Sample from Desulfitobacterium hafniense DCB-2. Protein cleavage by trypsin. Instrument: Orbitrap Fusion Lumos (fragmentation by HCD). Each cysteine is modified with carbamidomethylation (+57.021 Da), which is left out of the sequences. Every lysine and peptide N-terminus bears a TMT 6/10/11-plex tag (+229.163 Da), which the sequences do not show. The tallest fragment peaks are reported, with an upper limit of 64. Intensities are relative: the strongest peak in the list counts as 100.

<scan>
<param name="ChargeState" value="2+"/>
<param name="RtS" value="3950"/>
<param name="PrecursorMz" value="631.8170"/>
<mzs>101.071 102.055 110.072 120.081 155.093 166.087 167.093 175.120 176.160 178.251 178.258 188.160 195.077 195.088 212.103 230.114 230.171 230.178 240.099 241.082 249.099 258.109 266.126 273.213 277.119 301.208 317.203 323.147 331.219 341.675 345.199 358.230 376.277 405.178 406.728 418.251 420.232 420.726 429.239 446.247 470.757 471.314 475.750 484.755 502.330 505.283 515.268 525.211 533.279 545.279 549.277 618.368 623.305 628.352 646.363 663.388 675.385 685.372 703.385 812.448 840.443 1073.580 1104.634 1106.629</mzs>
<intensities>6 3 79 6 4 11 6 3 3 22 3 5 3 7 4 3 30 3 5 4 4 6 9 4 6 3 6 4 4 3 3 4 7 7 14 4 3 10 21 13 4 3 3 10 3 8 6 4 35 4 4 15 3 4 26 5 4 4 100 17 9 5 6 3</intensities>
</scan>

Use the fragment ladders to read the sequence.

Precursor (2+) at m/z 631.8170: neutral mass 1261.619 Da.

b ions in order from the N-terminus, measured from a proton (1.007):
b1 317.203: +316.196 = S with the terminal +229.16
b2 446.247: +129.044 = E
b3 533.279: +87.032 = S
b4 646.363: +113.084 = L/I
b5 703.385: +57.022 = G
b6 840.443: +137.058 = H
Delta (MH+ - H2O - last b): 404.17 = an unassigned stretch

From these steps alone: SESLGH<gap 404.17>. I and L are not distinguished.

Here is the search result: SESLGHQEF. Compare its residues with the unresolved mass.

404.17 Da is QEF, whose residues add up to 404.170.
Its calculated mass is 1261.614 Da, and the precursor gives 1261.619.

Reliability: 0.99
Identified fragments: b5 at 703.385 | imm H at 110.072 | b3 at 533.279 | cleaved tag at 230.171 | b4 at 646.363 | a6 at 812.448 | a4 at 618.368 | b2 at 446.247 | y1 at 166.087 | b7^2 at 484.755 | b6^2 at 420.726 | b6 at 840.443 | int HQ at 266.126 | a3 at 505.283 | y3-18 at 405.178 | int GH at 195.088 | imm F at 120.081 | int GH-28 at 167.093 | y2-18 at 277.119 | int QE at 258.109 | b1 at 317.203 | imm Q at 101.071 | b3-18 at 515.268 | int QE-18 at 240.099 | b4-18 at 628.352 | a2 at 418.251 | b8^2 at 549.277 | a5 at 675.385 | int GHQ at 323.147 | b5-18 at 685.372 | int QE-28 at 230.114 | prec-17^2 at 623.305 | imm E at 102.055 | b7-18^2 at 475.750